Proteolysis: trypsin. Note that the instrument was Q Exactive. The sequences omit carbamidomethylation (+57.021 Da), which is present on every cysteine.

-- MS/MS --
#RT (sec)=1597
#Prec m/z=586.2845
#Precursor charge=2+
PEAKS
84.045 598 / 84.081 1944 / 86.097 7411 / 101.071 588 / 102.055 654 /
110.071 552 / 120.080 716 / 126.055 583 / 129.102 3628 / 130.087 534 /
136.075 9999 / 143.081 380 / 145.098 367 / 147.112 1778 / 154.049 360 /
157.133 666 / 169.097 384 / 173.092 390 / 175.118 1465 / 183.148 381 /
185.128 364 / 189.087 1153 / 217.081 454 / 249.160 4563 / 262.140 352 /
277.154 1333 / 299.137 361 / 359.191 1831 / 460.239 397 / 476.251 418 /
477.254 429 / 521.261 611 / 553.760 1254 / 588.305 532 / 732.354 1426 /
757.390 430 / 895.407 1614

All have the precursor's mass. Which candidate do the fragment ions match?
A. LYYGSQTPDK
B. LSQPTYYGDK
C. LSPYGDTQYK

LYYGSQTPDK (A). The b and y ion matches total 8 for A, 2 for B and 1 for C.

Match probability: 0.99
Peak assignments:
84.045: imm(Q-NH3)
84.081: imm(K-NH3)
86.097: imm(L/I)
101.071: imm(Q)
129.102: y1-H2O
130.087: y1-NH3
136.075: imm(Y)
147.112: y1
249.160: a2
262.140: y2
277.154: b2
359.191: y3
460.239: y4
588.305: y5
732.354: y7
895.407: y8